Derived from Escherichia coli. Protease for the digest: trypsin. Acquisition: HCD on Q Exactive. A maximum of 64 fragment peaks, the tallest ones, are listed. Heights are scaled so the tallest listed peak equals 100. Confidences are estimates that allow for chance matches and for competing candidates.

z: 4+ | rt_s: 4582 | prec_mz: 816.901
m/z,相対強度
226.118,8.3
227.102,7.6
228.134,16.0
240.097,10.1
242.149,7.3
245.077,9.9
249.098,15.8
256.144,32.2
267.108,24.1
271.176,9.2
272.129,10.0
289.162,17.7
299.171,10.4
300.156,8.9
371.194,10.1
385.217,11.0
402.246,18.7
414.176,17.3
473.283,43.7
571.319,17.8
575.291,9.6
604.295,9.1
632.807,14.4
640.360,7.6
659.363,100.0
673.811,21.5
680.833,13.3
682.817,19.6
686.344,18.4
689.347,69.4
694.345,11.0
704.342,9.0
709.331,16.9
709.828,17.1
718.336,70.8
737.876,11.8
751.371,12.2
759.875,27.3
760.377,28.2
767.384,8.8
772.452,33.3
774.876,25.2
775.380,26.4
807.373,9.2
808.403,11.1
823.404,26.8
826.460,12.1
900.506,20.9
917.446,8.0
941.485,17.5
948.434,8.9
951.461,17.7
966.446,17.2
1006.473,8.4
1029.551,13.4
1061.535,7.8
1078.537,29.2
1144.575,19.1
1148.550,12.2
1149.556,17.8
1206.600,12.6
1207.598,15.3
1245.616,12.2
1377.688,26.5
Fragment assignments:
* 227.102 = internal PE
* 228.134 = internal LN
* 242.149 = internal QI
* 245.077 = internal DE
* 249.098 = b(2)-H2O
* 267.108 = b(2)
* 289.162 = y(2)
* 299.171 = internal ALN
* 371.194 = internal EQI
* 385.217 = y(3)-NH3
* 402.246 = y(3)
* 414.176 = b(3)
* 473.283 = y(4)
* 659.363 = y(5)
* 673.811 = b(11)-H2O²⁺
* 682.817 = b(11)²⁺
* 709.331 = b(12)-H2O²⁺
* 709.828 = b(12)-NH3²⁺
* 718.336 = b(12)²⁺
* 772.452 = y(6)
* 774.876 = b(13)²⁺
* 775.380 = b(13)²⁺ isotope
* 900.506 = y(7)
* 917.446 = b(16)²⁺
* 948.434 = b(7)-H2O
* 966.446 = b(7)
* 1029.551 = y(8)
* 1144.575 = y(9)
* 1245.616 = y(10)
Hits:
  EHFFGK(cam)YPETAALVADWTDEQIWALNR (70%)
Precursor neutral mass: 3263.575 Da